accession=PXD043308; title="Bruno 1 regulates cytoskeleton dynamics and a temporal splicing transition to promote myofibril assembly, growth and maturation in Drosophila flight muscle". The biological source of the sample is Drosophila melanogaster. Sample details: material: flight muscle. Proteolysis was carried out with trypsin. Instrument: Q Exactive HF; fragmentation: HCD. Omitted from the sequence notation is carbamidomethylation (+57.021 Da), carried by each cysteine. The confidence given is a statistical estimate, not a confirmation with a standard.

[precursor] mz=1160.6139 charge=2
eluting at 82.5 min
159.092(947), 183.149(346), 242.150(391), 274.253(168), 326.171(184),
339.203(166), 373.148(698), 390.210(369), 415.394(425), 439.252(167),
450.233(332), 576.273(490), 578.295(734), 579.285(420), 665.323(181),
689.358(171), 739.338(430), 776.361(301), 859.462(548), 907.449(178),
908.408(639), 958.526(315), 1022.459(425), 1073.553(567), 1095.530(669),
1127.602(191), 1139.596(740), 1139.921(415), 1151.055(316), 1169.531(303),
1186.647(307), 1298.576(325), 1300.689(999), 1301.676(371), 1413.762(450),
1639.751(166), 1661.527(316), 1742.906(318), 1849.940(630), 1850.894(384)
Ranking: {"[-17.0265]-QPLQQSELINLDVGLIADSQR": 0.99}
Molecular formula: C100H166N28O35
Precursor mass error: +2.7 ppm
Cleavages seen: 12 of 20
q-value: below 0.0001
Taxon: Drosophila melanogaster
Order not shown by the fragments: Q1-Q4, E7-L8, G14-L15, A17-D18, S19-R21
Fragment assignments:
- y3 +SQR, 390.210
- y5 +AD, 576.273
- y6 +I, 689.358
- y8 +GL, 859.462
- y9 +V, 958.526
- y10 +D, 1073.553
- y11 +L, 1186.647
- y12 +N, 1300.689
- y13 +I, 1413.762
- y16 +SEL, 1742.906
- b4, 450.233
- b5 +Q, 578.295
- b6 +S, 665.323
- b8 +EL, 907.449
- b7-H2O, 776.361
- internal PLQ, 339.203
Probable co-eluting peptide: EGWVPIDILEFNPTMSSSNGK [z=2] - b3 373.148, y9 908.408, y10 1022.459, y11 1169.531, y15 1639.751